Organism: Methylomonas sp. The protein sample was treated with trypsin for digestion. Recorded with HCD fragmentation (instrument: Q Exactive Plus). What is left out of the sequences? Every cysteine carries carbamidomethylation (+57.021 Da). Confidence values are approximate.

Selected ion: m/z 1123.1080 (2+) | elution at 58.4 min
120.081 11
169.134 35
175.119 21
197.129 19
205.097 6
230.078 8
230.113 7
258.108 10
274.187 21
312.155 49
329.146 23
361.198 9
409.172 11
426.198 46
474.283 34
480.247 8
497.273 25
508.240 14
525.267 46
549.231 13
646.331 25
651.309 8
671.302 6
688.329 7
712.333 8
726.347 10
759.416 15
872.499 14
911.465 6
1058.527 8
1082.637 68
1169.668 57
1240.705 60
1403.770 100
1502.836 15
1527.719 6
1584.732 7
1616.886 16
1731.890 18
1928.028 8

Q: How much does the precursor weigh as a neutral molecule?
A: 2244.201 Da; that is (m/z − 1.00728) times 2.

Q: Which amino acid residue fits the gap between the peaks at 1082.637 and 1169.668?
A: The peaks are 87.031 apart, matching serine (S) with residue mass 87.032.

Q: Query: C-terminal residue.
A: R, arginine.

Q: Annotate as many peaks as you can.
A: 175.119 y1 +R, 361.198 y2 +W, 474.283 y3 +I, 646.331 y5 +GD, 759.416 y6 +L, 872.499 y7 +L, 1082.637 y9 +PI, 1169.668 y10 +S, 1240.705 y11 +A, 1403.770 y12 +Y, 1502.836 y13 +V, 1616.886 y14 +N, 1928.028 y17 +PVD, 205.097 b2 +FG, 726.347 b7-NH3, 1058.527 b10-H2O, 169.134 internal PV-CO, 197.129 internal PV, 230.078 internal DN, 312.155 internal PVD, 329.146 internal VDN, 426.198 internal PVDN, 525.267 internal PVDNV, 688.329 internal PVDNVY, 120.081 immonium F

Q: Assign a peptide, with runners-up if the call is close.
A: FGIPVDNVYASPILLGDIWR (prob. 0.99)

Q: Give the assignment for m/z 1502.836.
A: Peak at m/z 1502.836, assigned y13: the last 13 residues (VYASPILLGDIWR), charge 1+.